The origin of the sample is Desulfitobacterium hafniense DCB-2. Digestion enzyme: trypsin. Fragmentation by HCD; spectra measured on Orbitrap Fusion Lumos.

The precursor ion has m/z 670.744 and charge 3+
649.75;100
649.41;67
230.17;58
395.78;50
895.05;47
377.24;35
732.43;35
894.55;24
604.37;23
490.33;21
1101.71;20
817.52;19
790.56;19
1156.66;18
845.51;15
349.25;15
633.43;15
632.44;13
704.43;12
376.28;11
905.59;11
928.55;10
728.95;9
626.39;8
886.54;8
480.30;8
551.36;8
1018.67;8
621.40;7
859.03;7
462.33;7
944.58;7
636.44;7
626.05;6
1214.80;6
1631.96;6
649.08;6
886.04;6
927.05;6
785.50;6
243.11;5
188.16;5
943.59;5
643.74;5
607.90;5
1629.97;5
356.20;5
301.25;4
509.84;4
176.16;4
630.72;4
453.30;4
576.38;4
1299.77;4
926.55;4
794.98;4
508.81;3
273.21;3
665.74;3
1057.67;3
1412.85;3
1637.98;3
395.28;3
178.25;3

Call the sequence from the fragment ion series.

Neutral mass 2009.210 Da (precursor m/z 670.744, 3+).

y fragments, read from the C-terminus, starting with one water and one proton (19.018):
y1 376.28: +357.26 = K(+229.16)
y3 790.56: +414.28 = a gap that could be G + K(+229.16)
y4 905.59: +115.03 = D
y5 1018.67: +113.08 = L/I
The whole peptide (MH+) lies 991.55 above the last y ion, matching a gap, left open

b ladder from the N-terminus, baseline proton = 1.007:
b1 377.24: +376.23 = F with the terminal +229.16
b2 490.33: +113.09 = L/I
b3 604.37: +114.04 = N
b4 732.43: +128.06 = Q
b5 845.51: +113.08 = L/I

Across the two ladders, b 845.51 to the complement of y 1018.67: 147.04 = M(+15.99)

The steps fix [TMT6plex]-FLNQLM[Oxidation]LD[414.28 Da]K[TMT6plex], where a mass stands for residues that they leave open. Any L could be I.

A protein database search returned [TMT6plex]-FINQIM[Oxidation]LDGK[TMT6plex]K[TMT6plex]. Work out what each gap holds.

GK[TMT6plex] accounts for the 414.28 gap (calc. 414.279).
Peptide mass: 2009.195 Da (calculated).

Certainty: secure, 99%
Identified fragments:
mz,ion
230.17,whole tag
349.25,a1
356.20,INQ internal
376.28,y1
377.24,b1
395.78,y3++
453.30,y4++
462.33,a2
490.33,b2
509.84,y5++
576.38,a3
604.37,b3
649.41,prec-CH4SO+++
649.75,prec-CH4SO+++ isotope
704.43,a4
732.43,b4
790.56,y3
817.52,a5
845.51,b5
905.59,y4
928.55,b6-CH4SO
1018.67,y5
1101.71,y6-CH4SO
1156.66,b8-CH4SO
1214.80,y7-CH4SO